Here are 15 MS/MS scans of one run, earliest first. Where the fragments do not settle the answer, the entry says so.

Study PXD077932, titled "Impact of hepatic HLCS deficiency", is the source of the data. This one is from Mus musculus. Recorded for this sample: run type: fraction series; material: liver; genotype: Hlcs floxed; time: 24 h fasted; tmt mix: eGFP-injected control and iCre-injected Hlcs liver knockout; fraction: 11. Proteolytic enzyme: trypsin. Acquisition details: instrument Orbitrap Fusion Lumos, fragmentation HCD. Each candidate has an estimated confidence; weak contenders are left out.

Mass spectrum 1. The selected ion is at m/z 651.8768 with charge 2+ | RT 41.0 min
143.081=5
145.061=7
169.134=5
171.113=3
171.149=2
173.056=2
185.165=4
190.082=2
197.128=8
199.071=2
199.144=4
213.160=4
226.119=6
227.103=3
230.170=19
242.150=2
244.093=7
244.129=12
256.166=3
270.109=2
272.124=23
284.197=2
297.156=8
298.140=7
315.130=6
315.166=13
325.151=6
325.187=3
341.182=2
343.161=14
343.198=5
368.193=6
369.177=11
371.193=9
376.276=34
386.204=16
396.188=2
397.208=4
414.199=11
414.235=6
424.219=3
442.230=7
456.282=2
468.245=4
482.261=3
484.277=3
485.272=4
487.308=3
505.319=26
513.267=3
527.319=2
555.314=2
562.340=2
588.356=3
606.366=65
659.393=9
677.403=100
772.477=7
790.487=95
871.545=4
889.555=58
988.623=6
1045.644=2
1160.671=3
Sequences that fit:
- AATALQELEK(+229.16) [25%]
- AATLAQELEK(+229.16) [20%]
Ion assignments (top candidate):
- 143.081: b2
- 226.119: b3-H2O
- 230.170: whole tag
- 244.129: b3
- 297.156: b4-H2O
- 315.166: b4
- 376.276: y1
- 487.308: y2-H2O
- 505.319: y2
- 1160.671: y8

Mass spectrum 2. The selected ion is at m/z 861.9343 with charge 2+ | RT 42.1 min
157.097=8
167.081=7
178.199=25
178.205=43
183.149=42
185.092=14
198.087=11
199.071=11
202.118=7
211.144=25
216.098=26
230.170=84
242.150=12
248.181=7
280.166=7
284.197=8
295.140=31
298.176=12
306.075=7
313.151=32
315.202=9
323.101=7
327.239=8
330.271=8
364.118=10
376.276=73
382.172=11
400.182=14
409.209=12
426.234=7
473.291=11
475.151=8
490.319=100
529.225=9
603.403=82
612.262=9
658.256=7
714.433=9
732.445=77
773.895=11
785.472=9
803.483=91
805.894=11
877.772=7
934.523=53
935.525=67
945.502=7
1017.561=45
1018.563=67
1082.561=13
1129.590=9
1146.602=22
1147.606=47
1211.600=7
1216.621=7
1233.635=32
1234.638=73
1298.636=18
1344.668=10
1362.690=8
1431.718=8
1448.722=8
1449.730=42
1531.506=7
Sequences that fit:
- LPSQSEM(+15.99)MAEINK(+229.16) [99%]
Ion assignments:
- 183.149: a2
- 211.144: b2
- 230.170: whole tag
- 280.166: b3-H2O
- 295.140: internal PSQ-H2O
- 298.176: b3
- 313.151: internal PSQ
- 364.118: internal SEM(+15.99)
- 376.276: y1
- 400.182: internal PSQS
- 409.209: b4-NH3
- 426.234: b4
- 473.291: y2-NH3
- 490.319: y2
- 529.225: internal PSQSE
- 603.403: y3
- 714.433: y4-H2O
- 732.445: y4
- 785.472: y5-H2O
- 803.483: y5
- 934.523: y6
- 1017.561: y7-CH4SO
- 1146.602: y8-CH4SO
- 1233.635: y9-CH4SO
- 1448.722: y11-CH4SO

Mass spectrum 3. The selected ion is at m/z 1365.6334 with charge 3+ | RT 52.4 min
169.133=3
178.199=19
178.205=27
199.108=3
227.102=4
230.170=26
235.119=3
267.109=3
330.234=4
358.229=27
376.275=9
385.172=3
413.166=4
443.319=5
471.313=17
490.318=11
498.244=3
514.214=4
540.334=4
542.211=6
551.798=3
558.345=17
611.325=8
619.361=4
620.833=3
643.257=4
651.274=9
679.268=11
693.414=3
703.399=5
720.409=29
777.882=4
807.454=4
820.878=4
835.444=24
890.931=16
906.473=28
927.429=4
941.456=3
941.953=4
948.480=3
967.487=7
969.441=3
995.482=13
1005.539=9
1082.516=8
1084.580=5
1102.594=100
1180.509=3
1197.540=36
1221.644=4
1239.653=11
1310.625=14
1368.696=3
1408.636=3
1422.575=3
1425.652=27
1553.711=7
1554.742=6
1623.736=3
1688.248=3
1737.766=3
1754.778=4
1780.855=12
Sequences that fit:
- (+229.16)-QISYNC(+57.02)SDLDQSNVTEETPEGEEHPVADTENK(+229.16) selected as M+1 [99%]
Ion assignments:
- 199.108: internal TP
- 227.102: internal PE
- 230.170: whole tag
- 235.119: internal HP
- 267.109: internal EH
- 330.234: a1
- 358.229: b1
- 376.275: y1
- 385.172: internal TPEG
- 413.166: internal PEGE
- 443.319: a2
- 471.313: b2
- 490.318: y2
- 540.334: b3-H2O
- 542.211: internal PEGEE
- 551.798: y8++
- 558.345: b3
- 611.325: y9-H2O++
- 619.361: y3
- 679.268: internal PEGEEH
- 703.399: b4-H2O
- 720.409: y4
- 777.882: y12++
- 807.454: a5
- 835.444: b5
- 890.931: y14++
- 906.473: y6
- 941.456: y15++
- 941.953: y15++ isotope
- 967.487: a6
- 995.482: b6
- 1005.539: y7
- 1082.516: b7
- 1084.580: y8-H2O
- 1102.594: y8
- 1180.509: b8-NH3
- 1197.540: b8
- 1221.644: y9-H2O
- 1239.653: y9
- 1310.625: b9
- 1368.696: y10
- 1408.636: b10-NH3
- 1425.652: b10
- 1553.711: b11
- 1737.766: b13-NH3
- 1754.778: b13
- 1780.855: y14

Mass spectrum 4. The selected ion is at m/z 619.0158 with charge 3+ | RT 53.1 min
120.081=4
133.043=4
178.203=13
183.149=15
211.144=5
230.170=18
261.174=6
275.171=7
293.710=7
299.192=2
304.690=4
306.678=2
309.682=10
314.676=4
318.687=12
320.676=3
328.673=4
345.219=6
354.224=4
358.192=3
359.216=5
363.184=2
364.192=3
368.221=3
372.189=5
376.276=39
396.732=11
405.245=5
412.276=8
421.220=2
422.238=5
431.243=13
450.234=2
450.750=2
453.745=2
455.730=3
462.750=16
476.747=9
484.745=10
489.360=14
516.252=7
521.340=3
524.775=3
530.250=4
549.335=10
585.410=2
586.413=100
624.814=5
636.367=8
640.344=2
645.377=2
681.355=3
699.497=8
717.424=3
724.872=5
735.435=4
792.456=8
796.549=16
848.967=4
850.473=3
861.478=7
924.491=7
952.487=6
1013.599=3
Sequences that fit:
- (+229.16)-C(+57.02)LH(+15.99)SVGC(+57.02)PLPLK(+229.16) [50%]
Ion assignments:
- 133.043: Imm-C(cam)
- 230.170: whole tag
- 293.710: y3++
- 328.673: b3++
- 363.184: b4-H2O++
- 372.189: b4++
- 376.276: y1
- 450.234: b6++
- 489.360: y2
- 530.250: b7++
- 586.413: y3
- 699.497: y4
- 796.549: y5
- 1013.599: y7

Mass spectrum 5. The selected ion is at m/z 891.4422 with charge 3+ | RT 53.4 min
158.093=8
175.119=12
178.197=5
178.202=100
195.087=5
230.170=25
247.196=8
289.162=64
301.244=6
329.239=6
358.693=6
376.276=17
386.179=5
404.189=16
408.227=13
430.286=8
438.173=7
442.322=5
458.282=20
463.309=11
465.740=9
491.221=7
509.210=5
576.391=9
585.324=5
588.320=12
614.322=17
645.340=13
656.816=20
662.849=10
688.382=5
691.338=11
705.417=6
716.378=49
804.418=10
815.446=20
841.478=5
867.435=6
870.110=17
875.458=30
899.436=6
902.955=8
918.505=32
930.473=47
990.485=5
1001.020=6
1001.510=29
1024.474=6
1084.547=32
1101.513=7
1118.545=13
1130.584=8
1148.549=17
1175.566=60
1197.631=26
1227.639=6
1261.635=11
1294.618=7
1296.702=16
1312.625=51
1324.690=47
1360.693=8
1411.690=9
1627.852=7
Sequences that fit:
- (+229.16)-GTAEGAVDAM(+15.99)LVHGQDAITVSN(+0.98)GGR [99%]
Ion assignments:
- 158.093: y1-NH3
- 175.119: y1
- 195.087: internal HG
- 230.170: whole tag
- 289.162: y3
- 386.179: y4-H2O
- 404.189: y4
- 438.173: internal HGQD
- 491.221: y5
- 588.320: b4
- 645.340: b5
- 656.816: y13++
- 688.382: a6
- 691.338: y7
- 716.378: b6
- 804.418: y8
- 815.446: b7
- 870.110: precursor-CH4SO+++
- 875.458: y9
- 899.436: b16++
- 930.473: b8
- 990.485: y10
- 1001.510: b9
- 1084.547: b10-CH4SO
- 1101.513: y11-NH3
- 1118.545: y11
- 1148.549: b10
- 1175.566: y12
- 1197.631: b11-CH4SO
- 1261.635: b11
- 1294.618: y13-H2O
- 1296.702: b12-CH4SO
- 1312.625: y13
- 1360.693: b12
- 1411.690: y14

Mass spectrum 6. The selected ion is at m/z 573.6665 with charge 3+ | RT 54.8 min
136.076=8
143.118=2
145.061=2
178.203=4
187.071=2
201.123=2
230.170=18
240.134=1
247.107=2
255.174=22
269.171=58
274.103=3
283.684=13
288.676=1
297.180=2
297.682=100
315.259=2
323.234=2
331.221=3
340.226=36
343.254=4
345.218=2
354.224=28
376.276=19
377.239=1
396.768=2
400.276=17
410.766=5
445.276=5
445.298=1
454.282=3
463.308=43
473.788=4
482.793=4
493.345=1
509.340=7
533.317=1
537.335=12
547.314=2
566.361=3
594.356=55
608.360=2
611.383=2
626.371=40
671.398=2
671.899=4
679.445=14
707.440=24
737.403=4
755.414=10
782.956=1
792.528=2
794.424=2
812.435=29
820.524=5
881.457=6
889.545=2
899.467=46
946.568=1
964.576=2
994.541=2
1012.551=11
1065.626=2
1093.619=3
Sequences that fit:
- (+229.16)-LGHGLLSGEYSK(+229.16) [99%]
Ion assignments:
- 136.076: Imm-Y
- 145.061: internal SG
- 187.071: internal GE
- 201.123: internal LS
- 230.170: whole tag
- 269.171: b3++
- 274.103: internal SGE
- 288.676: b4-H2O++
- 297.682: b4++
- 315.259: a1
- 343.254: b1
- 345.218: b5-H2O++
- 354.224: b5++
- 376.276: y1
- 400.276: b2
- 410.766: b6++
- 445.276: b7-H2O++
- 445.298: y2-H2O
- 454.282: b7++
- 463.308: y2
- 473.788: b8-H2O++
- 482.793: b8++
- 509.340: a3
- 537.335: b3
- 547.314: b9++
- 566.361: a4
- 594.356: b4
- 608.360: y3-H2O
- 626.371: y3
- 679.445: a5
- 707.440: b5
- 737.403: y4-H2O
- 755.414: y4
- 792.528: a6
- 794.424: y5-H2O
- 812.435: y5
- 820.524: b6
- 881.457: y6-H2O
- 889.545: b7-H2O
- 899.467: y6
- 946.568: b8-H2O
- 964.576: b8
- 994.541: y7-H2O
- 1012.551: y7
- 1065.626: a9
- 1093.619: b9

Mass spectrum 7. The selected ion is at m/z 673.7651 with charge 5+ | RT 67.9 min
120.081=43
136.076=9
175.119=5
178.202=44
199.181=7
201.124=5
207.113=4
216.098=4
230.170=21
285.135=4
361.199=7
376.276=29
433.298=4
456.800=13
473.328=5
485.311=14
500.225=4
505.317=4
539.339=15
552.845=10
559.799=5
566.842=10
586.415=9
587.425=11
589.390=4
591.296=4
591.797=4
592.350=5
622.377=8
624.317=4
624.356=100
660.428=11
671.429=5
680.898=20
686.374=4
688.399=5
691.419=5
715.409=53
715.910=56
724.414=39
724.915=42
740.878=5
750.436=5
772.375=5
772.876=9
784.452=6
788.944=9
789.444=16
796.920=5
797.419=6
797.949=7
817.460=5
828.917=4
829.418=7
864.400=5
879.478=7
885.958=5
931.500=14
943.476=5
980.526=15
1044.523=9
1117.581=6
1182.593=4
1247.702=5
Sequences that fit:
- (+229.16)-K(+229.16)PVEGYDISFLITNFHTEQM(+15.99)YK(+229.16) selected as M+1 [99%]
Ion assignments:
- 120.081: Imm-F
- 136.076: Imm-Y
- 201.124: internal IS
- 216.098: internal TN
- 230.170: whole tag
- 285.135: internal FH
- 376.276: y1
- 456.800: b4++
- 485.311: b5++
- 500.225: internal TNFH
- 539.339: y2
- 566.842: b6++
- 587.425: b1
- 591.296: y7++
- 591.797: y7++ isotope
- 622.377: y3-CH4SO
- 624.356: b7++
- 680.898: b8++
- 686.374: y3
- 715.409: b9-H2O++
- 715.910: b9-H2O++ isotope
- 724.414: b9++
- 724.915: b9++ isotope
- 750.436: y4-CH4SO
- 772.375: y10++
- 772.876: y10++ isotope
- 788.944: b10-H2O++
- 789.444: b10-H2O++ isotope
- 796.920: y11-CH4SO++
- 797.419: y11-CH4SO++ isotope
- 797.949: b10++
- 828.917: y11++
- 829.418: y11++ isotope
- 879.478: y5-CH4SO
- 943.476: y5
- 980.526: y6-CH4SO
- 1044.523: y6
- 1117.581: y7-CH4SO
- 1247.702: b7

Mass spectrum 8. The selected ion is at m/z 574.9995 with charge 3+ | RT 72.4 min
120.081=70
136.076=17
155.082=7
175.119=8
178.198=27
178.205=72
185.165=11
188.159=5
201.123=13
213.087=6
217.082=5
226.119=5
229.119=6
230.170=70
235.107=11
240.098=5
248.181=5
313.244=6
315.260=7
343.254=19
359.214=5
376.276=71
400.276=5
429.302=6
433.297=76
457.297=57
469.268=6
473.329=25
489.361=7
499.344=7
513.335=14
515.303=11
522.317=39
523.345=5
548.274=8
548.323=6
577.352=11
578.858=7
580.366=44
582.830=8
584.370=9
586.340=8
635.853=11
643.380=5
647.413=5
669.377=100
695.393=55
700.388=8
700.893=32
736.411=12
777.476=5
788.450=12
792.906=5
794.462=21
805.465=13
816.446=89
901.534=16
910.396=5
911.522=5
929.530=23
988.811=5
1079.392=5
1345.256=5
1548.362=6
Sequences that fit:
- (+229.16)-LNPN(+0.98)FLVDFGK(+229.16) [98%]
Ion assignments:
- 120.081: Imm-F
- 213.087: internal PN(+0.98)
- 230.170: whole tag
- 315.260: a1
- 343.254: b1
- 376.276: y1
- 429.302: a2
- 433.297: y2
- 457.297: b2
- 580.366: y3
- 669.377: b4
- 695.393: y4
- 788.450: a5
- 794.462: y5
- 816.446: b5
- 901.534: a6
- 911.522: b6-H2O
- 929.530: b6

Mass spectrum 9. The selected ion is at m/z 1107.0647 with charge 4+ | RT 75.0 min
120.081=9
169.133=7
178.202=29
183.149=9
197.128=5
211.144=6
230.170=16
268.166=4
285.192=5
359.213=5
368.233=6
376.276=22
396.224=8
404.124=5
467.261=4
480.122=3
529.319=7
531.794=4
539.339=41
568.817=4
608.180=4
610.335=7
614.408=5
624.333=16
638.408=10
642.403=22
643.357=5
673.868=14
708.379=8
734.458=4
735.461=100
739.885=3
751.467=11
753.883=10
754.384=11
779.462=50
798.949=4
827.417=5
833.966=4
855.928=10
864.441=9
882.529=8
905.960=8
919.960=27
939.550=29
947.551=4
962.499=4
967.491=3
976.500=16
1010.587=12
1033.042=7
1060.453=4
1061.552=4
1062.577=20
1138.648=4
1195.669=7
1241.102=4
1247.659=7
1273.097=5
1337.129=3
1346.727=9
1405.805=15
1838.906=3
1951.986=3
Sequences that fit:
- (+229.16)-EIGLHPADGQVC(+57.02)FGQLLGM(+15.99)C(+57.02)DQISFPLGQAGFPVYK(+229.16) selected as M+1 [98%]
Ion assignments:
- 120.081: Imm-F
- 169.133: internal PV-CO
- 183.149: internal PL-CO
- 197.128: internal PV
- 211.144: internal PL
- 230.170: whole tag
- 268.166: internal PLG
- 359.213: b1
- 368.233: y4++
- 376.276: y1
- 396.224: internal PLGQ
- 404.124: internal C(+57.02)DQ
- 467.261: internal PLGQA
- 480.122: internal GM(+15.99)C(+57.02)D
- 529.319: b3
- 531.794: b8++
- 539.339: y2
- 614.408: a4
- 624.333: b10++
- 638.408: y3
- 642.403: b4
- 673.868: b11++
- 735.461: y4
- 751.467: a5
- 753.883: b12++
- 754.384: b12++ isotope
- 779.462: b5
- 827.417: b13++
- 855.928: b14++
- 882.529: y5
- 919.960: b15++
- 939.550: y6
- 947.551: b7
- 967.491: b16-H2O++
- 976.500: b16++
- 1010.587: y7
- 1033.042: b17++
- 1061.552: b18++
- 1062.577: b8
- 1138.648: y8
- 1195.669: y9
- 1247.659: b10
- 1346.727: b11
- 1405.805: y11
- 1838.906: b15
- 1951.986: b16

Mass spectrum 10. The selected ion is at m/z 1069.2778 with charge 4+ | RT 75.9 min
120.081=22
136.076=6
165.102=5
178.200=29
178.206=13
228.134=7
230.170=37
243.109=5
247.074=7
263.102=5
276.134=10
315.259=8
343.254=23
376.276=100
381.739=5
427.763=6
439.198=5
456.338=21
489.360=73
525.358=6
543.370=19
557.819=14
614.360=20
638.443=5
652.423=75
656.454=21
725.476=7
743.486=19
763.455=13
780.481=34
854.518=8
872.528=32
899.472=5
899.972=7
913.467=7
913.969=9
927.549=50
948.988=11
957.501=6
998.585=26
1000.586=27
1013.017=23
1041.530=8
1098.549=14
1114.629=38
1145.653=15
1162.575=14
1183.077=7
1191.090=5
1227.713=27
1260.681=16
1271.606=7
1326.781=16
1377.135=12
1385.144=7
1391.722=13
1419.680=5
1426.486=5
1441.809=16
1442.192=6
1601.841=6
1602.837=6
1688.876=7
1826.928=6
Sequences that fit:
- (+229.16)-LISLSEQNLVDC(+57.02)SHAQGNQGC(+57.02)NGGLMDFAFQYIK(+229.16) selected as M+1 [95%]
Ion assignments:
- 120.081: Imm-F
- 136.076: Imm-Y
- 228.134: internal NL
- 230.170: whole tag
- 243.109: internal QN
- 247.074: internal MD
- 263.102: internal DF
- 276.134: internal FQ
- 315.259: a1
- 343.254: b1
- 376.276: y1
- 439.198: internal FQY
- 456.338: b2
- 489.360: y2
- 525.358: b3-H2O
- 543.370: b3
- 638.443: b4-H2O
- 652.423: y3
- 656.454: b4
- 725.476: b5-H2O
- 743.486: b5
- 763.455: y4-NH3
- 780.481: y4
- 854.518: b6-H2O
- 872.528: b6
- 913.467: b14++
- 913.969: b14++ isotope
- 927.549: y5
- 948.988: b15++
- 998.585: y6
- 1000.586: b7
- 1013.017: b16++
- 1041.530: b17++
- 1098.549: b18++
- 1114.629: b8
- 1145.653: y7
- 1162.575: b19++
- 1191.090: b20++
- 1227.713: b9
- 1260.681: y8
- 1326.781: b10
- 1385.144: b24++
- 1391.722: y9
- 1441.809: b11
- 1601.841: b12
- 1602.837: b12 isotope
- 1688.876: b13

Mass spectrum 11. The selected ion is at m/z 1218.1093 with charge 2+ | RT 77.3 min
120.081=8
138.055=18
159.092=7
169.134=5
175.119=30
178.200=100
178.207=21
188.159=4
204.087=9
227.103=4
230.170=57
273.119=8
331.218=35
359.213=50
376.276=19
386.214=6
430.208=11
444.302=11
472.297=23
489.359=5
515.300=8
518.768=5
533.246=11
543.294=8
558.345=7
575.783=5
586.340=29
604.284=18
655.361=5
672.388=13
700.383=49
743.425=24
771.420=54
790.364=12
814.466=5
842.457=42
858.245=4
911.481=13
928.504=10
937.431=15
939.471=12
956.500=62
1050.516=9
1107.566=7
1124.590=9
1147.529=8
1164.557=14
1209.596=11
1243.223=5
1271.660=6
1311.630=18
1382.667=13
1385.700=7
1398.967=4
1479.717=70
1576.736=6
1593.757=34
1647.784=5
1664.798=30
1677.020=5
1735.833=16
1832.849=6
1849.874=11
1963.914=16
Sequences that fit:
- (+229.16)-ELNNAANPAFNLFWAGWDR [99%]
Termini: one end was not made by the enzyme
Ion assignments:
- 120.081: Imm-F
- 159.092: Imm-W
- 175.119: y1
- 230.170: whole tag
- 273.119: y2-NH3
- 331.218: a1
- 359.213: b1
- 430.208: internal NPAF
- 444.302: a2
- 472.297: b2
- 533.246: y4
- 543.294: internal PAFNL
- 558.345: a3
- 586.340: b3
- 604.284: y5
- 672.388: a4
- 700.383: b4
- 743.425: a5
- 771.420: b5
- 790.364: y6
- 814.466: a6
- 842.457: b6
- 928.504: a7
- 937.431: y7
- 939.471: b7-NH3
- 956.500: b7
- 1050.516: y8
- 1107.566: b9-NH3
- 1124.590: b9
- 1147.529: y9-NH3
- 1164.557: y9
- 1209.596: precursor-NH3++
- 1271.660: b10
- 1311.630: y10
- 1382.667: y11
- 1385.700: b11
- 1479.717: y12
- 1576.736: y13-NH3
- 1593.757: y13
- 1647.784: y14-NH3
- 1664.798: y14
- 1735.833: y15
- 1832.849: y16-NH3
- 1849.874: y16
- 1963.914: y17

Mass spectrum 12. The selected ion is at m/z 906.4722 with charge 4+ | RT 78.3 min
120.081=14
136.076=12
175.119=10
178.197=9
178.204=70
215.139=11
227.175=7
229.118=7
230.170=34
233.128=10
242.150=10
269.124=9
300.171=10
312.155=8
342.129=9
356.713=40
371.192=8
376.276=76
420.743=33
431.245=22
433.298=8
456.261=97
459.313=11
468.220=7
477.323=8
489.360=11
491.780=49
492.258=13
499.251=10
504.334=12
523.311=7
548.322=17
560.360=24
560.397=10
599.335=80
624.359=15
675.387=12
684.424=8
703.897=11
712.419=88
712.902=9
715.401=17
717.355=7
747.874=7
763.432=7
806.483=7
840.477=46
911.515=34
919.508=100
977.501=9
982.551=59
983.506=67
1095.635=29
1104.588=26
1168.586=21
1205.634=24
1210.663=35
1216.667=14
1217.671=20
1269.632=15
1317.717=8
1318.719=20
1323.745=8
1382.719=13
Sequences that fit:
- (+229.16)-SNPAIQAAIDLTAGAAGGTAC(+57.02)VLTGQPFDTM(+15.99)K(+229.16) selected as M+1 [99%]
Ion assignments:
- 120.081: Imm-F
- 215.139: internal LT
- 229.118: internal ID
- 230.170: whole tag
- 242.150: internal IQ
- 371.192: internal AAID
- 376.276: y1
- 431.245: b2
- 459.313: y2-CH4SO
- 492.258: y6++
- 523.311: y2
- 560.360: y3-CH4SO
- 599.335: b4
- 624.359: y3
- 675.387: y4-CH4SO
- 684.424: a5
- 712.419: b5
- 840.477: b6
- 911.515: b7
- 919.508: y6-CH4SO
- 982.551: b8
- 983.506: y6
- 1095.635: b9
- 1104.588: y8-CH4SO
- 1168.586: y8
- 1205.634: y9-CH4SO
- 1210.663: b10
- 1269.632: y9
- 1318.719: y10-CH4SO
- 1323.745: b11
- 1382.719: y10

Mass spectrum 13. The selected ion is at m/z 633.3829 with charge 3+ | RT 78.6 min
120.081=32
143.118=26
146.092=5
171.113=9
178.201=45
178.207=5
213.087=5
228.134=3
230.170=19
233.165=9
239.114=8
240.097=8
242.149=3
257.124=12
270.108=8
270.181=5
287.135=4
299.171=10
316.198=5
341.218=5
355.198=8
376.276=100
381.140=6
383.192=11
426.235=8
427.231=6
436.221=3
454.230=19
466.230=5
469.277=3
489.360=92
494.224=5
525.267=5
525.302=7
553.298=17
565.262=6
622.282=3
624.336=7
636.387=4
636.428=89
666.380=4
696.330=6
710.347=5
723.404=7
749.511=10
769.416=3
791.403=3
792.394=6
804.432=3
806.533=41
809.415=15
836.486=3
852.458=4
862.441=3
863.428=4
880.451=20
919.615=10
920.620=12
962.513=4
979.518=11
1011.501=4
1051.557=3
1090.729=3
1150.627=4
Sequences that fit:
- AVQQPDGLAVLGIFLK(+229.16) [99%]
Ion assignments:
- 120.081: Imm-F
- 143.118: a2
- 171.113: b2
- 213.087: internal PD
- 228.134: internal VQ
- 230.170: whole tag
- 242.149: internal GLA
- 257.124: internal QQ
- 270.108: internal PDG
- 270.181: internal VLG
- 299.171: b3
- 341.218: internal GLAV
- 376.276: y1
- 383.192: internal PDGL
- 427.231: b4
- 454.230: internal PDGLA
- 489.360: y2
- 553.298: internal PDGLAV
- 622.282: b6-NH3
- 636.428: y3
- 696.330: b7
- 749.511: y4
- 791.403: b8-H2O
- 792.394: b8-NH3
- 806.533: y5
- 809.415: b8
- 852.458: a9
- 862.441: b9-H2O
- 863.428: b9-NH3
- 880.451: b9
- 919.615: y6
- 979.518: b10

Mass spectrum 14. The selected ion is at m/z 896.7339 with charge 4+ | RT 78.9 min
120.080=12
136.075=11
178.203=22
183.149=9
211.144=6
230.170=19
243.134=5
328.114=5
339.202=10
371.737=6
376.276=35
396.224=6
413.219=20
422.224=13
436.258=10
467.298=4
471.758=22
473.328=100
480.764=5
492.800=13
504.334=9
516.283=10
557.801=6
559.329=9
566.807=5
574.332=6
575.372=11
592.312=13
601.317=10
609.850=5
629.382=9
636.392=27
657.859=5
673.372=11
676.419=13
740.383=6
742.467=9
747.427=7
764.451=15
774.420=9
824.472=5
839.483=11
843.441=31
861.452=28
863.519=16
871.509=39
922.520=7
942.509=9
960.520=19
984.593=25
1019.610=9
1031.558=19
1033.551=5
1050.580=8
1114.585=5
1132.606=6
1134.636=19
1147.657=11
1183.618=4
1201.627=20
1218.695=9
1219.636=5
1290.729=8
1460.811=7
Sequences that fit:
- (+229.16)-DTLNTSVATSIAGFFAEPIQGVN(+0.98)GVVQYPK(+229.16) selected as M+1 [90%]
Ion assignments:
- 120.080: Imm-F
- 136.075: Imm-Y
- 183.149: internal PI-CO
- 211.144: internal PI
- 230.170: whole tag
- 339.202: internal PIQ
- 376.276: y1
- 396.224: internal PIQG
- 473.328: y2
- 559.329: b3
- 636.392: y3
- 673.372: b4
- 747.427: y4-NH3
- 764.451: y4
- 774.420: b5
- 843.441: b6-H2O
- 861.452: b6
- 863.519: y5
- 942.509: b7-H2O
- 960.520: b7
- 1019.610: y7
- 1031.558: b8
- 1114.585: b9-H2O
- 1132.606: b9
- 1134.636: y8
- 1201.627: b10-H2O
- 1219.636: b10
- 1290.729: y10

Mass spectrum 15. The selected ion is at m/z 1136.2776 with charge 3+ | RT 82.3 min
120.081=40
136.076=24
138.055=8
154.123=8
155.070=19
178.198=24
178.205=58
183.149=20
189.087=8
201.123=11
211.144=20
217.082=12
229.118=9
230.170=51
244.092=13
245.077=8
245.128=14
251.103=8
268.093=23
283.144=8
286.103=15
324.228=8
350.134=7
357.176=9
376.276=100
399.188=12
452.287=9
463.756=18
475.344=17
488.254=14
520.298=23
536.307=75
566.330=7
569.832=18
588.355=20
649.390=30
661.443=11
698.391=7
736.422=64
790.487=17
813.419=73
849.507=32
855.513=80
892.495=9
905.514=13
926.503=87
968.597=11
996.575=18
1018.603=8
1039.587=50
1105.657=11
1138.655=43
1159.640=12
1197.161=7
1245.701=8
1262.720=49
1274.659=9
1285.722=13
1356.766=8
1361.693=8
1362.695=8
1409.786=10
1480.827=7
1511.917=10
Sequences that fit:
- (+229.16)-EEPIDIIVFATGYTFAFPFLDESVVK(+229.16) selected as M+1 [99%]
Ion assignments:
- 120.081: Imm-F
- 136.076: Imm-Y
- 183.149: internal PI-CO
- 189.087: internal ES-CO
- 201.123: internal ID-CO
- 211.144: internal PI
- 217.082: internal ES
- 229.118: internal ID
- 230.170: whole tag
- 245.077: internal DE
- 245.128: internal FP
- 376.276: y1
- 475.344: y2
- 488.254: b2
- 661.443: y4
- 698.391: b4
- 790.487: y5
- 813.419: b5
- 905.514: y6
- 926.503: b6
- 1018.603: y7
- 1039.587: b7
- 1138.655: b8
- 1245.701: y9-NH3
- 1262.720: y9
- 1285.722: b9
- 1356.766: b10
- 1409.786: y10
- 1480.827: y11